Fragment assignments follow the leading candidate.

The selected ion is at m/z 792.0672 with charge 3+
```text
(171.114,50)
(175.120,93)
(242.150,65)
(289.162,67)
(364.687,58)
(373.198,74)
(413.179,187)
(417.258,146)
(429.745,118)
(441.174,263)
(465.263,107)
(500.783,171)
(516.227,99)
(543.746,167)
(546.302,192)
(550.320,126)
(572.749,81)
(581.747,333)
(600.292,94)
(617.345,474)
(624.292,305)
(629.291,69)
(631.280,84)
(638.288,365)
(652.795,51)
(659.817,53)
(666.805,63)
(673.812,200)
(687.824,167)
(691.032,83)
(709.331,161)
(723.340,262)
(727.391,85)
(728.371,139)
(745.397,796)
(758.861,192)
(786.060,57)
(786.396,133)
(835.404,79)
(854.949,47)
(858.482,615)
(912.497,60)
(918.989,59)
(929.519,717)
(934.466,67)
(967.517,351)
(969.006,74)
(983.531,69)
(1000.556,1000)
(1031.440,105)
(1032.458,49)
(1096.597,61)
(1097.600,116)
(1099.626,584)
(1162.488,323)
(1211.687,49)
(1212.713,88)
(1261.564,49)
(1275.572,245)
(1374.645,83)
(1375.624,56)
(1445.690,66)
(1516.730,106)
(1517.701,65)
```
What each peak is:
171.114 int. VA
175.120 y1+
242.150 int. IQ
289.162 y2+
364.687 y6-NH3++
413.179 a4+
417.258 y3+
429.745 y7++
441.174 b4+
465.263 y8++
500.783 y9++
516.227 b9++
546.302 y4+
550.320 y10++
581.747 b10++
617.345 y5+
629.291 b11-H2O++
638.288 b11++
687.824 b12++
691.032 y18+++
723.340 b13++
727.391 y6-H2O+
728.371 y6-NH3+
745.397 y6+
758.861 b14++
786.060 parent-H2O+++
786.396 parent-NH3+++
854.949 y15++
858.482 y7+
912.497 y8-NH3+
918.989 y16++
929.519 y8+
967.517 y17++
983.531 y9-NH3+
1000.556 y9+
1031.440 b9+
1099.626 y10+
1162.488 b10+
1212.713 y11+
1275.572 b11+
1374.645 b12+
1445.690 b13+
1516.730 b14+
Matches:
1. STDHPKYSDMIVAAIQAEKNR | very high
Formula: C101H164N30O34S | Calculated monoisotopic mass: 2373.1747 Da | Precursor error: +2.1 ppm | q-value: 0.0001 | Species: Homo sapiens

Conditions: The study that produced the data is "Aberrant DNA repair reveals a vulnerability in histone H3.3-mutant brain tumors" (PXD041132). Species sampled: Homo sapiens. Sample details: strain: U2OS; material: cells (histone gel bands from total extract). Protease for the digest: trypsin. Acquisition details: instrument Q Exactive HF, fragmentation HCD.